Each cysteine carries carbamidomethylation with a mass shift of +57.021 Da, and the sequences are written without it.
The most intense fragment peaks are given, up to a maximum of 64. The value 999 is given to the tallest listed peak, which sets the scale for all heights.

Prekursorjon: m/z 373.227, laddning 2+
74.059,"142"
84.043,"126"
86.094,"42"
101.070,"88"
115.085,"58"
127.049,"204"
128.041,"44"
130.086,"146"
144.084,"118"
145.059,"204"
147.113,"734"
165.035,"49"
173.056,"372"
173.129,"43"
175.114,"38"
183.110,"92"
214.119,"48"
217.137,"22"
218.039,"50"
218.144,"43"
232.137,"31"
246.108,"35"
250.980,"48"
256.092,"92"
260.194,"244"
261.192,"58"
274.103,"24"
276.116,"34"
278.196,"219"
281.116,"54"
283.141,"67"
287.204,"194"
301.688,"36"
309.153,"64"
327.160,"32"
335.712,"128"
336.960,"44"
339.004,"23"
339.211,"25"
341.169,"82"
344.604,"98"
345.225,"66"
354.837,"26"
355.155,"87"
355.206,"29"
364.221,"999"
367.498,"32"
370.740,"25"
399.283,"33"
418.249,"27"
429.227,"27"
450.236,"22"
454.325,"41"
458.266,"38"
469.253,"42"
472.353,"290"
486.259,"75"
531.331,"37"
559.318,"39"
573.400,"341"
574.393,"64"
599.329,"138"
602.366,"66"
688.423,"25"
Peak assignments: 147.11 is y1 +K; 260.19 is y2 +I; 472.35 is y4 +VL; 573.40 is y5 +T; 287.20 is y5^2; 688.42 is y6 +D; 173.06 is b2 +GD; 274.10 is b3 +T; 486.26 is b5 +VL; 599.33 is b6 +I; 130.09 is y1-17; 278.20 is y5-18^2; 335.71 is y6-18^2; 256.09 is b3-18; 355.16 is b4-18; 145.06 is a2; 246.11 is a3; 364.22 is prec-18^2; 74.06 is immonium T; 86.09 is immonium L/I
Peptide matches:
1. GDTVLIK (0.80)
Precursor neutral mass: 744.439 Da

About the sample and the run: Biological source: Morus alba. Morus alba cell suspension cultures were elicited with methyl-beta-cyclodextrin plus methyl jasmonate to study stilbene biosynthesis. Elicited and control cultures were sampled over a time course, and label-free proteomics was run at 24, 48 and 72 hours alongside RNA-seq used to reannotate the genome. Conditions of this sample: material: suspension culture cells; extract: total protein, phenol extraction, tryptic digest; time: 72 h. The peptides come from proteins digested with trypsin. Fragmentation was carried out by CID, with 6550 iFunnel Q-TOF LC/MS as the instrument.